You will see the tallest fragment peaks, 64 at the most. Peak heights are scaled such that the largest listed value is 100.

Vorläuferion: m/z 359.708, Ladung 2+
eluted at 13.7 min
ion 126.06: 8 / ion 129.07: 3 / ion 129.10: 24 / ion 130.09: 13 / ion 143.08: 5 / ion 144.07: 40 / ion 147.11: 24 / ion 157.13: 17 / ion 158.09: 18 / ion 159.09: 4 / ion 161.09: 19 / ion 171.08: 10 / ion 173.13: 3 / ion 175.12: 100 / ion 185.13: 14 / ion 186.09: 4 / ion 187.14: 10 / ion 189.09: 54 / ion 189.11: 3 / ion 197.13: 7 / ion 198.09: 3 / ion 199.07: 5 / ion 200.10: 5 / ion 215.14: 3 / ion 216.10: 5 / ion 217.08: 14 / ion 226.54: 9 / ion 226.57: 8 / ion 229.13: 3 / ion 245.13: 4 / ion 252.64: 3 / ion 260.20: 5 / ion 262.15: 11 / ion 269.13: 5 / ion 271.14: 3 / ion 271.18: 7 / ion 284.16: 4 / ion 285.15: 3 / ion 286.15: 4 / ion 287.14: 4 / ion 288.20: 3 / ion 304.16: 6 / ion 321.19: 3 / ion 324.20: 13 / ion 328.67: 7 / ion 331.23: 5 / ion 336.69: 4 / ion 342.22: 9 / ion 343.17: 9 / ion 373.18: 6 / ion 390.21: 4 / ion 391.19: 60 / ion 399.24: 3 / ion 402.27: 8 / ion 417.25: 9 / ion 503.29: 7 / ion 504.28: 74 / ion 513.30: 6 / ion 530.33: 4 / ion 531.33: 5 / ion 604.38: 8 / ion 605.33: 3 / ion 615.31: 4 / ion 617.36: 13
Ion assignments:
y1-H2O: 129.10
y1-NH3: 130.09
y1: 147.11
a2: 161.09
b2-H2O: 171.08
b2: 189.09
y2: 260.20
internal-SQA-H2O: 269.13
internal-QAA: 271.14
internal-SQA: 287.14
y3: 331.23
y4: 402.27
y5-NH3: 513.30
y5: 530.33
y6: 617.36
Candidates:
- TSQAAIK - 99%
Mods: none; Elemental formula: C30H55N9O11; Calculated mass: 717.4021 Da; Explained intensity: 26%; Bond coverage: 6 of 6; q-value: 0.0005; Neutral mass: 717.401 Da; Order not shown by the fragments: none

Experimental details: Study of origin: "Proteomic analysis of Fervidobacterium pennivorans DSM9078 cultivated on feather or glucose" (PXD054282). The sample was sourced from Fervidobacterium pennivorans DSM 9078. The sample: strain: DSM 9078; genome: CP003260. Enzyme used for proteolysis: trypsin. What were the spectra measured on? Orbitrap Exploris 480.